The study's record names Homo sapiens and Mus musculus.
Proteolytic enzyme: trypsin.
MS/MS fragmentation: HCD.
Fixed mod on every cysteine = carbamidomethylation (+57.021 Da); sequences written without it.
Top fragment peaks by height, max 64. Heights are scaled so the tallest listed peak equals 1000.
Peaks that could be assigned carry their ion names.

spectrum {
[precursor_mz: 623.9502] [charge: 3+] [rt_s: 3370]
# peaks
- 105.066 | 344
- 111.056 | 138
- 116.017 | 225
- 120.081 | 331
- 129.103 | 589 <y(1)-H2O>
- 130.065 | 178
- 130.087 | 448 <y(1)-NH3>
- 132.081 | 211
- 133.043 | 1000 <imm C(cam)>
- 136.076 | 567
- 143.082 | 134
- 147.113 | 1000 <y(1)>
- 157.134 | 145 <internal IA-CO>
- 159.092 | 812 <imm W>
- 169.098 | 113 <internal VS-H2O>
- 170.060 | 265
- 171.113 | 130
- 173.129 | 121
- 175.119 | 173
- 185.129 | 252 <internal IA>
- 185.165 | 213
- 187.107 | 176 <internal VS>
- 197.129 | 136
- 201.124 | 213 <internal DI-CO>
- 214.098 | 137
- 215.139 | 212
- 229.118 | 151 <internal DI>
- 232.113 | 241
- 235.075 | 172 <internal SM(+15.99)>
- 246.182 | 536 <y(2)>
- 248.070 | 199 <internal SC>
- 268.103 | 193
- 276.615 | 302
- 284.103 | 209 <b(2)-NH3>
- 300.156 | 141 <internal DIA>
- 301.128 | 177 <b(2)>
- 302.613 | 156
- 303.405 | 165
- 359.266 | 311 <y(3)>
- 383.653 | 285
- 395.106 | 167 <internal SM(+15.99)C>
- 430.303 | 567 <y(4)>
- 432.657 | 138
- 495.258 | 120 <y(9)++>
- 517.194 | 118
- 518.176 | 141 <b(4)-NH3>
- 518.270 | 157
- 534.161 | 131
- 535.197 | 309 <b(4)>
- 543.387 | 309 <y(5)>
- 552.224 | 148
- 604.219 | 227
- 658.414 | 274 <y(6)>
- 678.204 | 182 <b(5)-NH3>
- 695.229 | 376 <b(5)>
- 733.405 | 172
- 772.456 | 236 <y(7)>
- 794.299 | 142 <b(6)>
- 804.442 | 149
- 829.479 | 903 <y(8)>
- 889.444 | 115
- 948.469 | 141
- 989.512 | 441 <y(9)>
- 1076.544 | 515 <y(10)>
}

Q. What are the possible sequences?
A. WNSM(+15.99)CVSCGNDIALVK
Est. probability: 99%
Close rivals: none in contention

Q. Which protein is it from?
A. Chymotrypsin-like elastase family member 3B (Cela3b, Q9CQ52, Mus musculus), residues 112 to 127.

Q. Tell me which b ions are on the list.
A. b2, b4, b5 and b6.